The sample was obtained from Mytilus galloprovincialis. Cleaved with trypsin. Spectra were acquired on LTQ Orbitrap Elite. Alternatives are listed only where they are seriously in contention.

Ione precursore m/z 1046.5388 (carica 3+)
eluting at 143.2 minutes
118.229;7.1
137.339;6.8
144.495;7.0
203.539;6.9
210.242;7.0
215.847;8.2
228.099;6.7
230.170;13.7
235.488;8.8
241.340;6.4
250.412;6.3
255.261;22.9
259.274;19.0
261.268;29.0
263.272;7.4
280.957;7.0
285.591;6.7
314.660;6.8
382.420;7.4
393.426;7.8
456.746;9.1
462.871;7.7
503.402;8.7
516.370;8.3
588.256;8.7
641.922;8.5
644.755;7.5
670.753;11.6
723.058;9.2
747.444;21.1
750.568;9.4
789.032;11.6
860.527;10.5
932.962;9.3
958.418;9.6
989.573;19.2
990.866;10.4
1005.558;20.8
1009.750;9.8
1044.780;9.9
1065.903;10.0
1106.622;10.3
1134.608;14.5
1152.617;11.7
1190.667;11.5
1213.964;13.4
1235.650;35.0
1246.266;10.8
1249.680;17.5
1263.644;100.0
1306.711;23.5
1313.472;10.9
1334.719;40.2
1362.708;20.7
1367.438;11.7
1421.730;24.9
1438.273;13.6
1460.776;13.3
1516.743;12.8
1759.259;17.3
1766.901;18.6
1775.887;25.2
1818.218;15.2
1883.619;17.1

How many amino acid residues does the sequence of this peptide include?
22 residues in total.

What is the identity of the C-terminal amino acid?
L/I, leucine or isoleucine.

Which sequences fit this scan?
[TMT6plex]-K[TMT6plex]SSEDEEVPEGADGPYELK[TMT6plex]EEL (confidence 99%)

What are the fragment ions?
{"747.44": "y4", "860.53": "y5", "989.57": "y6", "1152.62": "y7", "1249.68": "y8", "1306.71": "y9", "1421.73": "y10", "1775.89": "y14", "1005.56": "b5", "1134.61": "b6", "1263.64": "b7", "1362.71": "b8", "1235.65": "a7", "1334.72": "a8", "230.17": "intact tag"}

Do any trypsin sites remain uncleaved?
The enzyme failed to cut after K1 and K19, giving a count of 2.

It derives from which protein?
Selenoprotein F/M domain-containing protein (MGAL_10B046878, A0A8B6G4G0), residues 66 to 87.

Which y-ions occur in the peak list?
y4, y5, y6, y7, y8, y9, y10 and y14.

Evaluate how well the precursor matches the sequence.
Calculated m/z: 1046.5375; error: +1.2 ppm.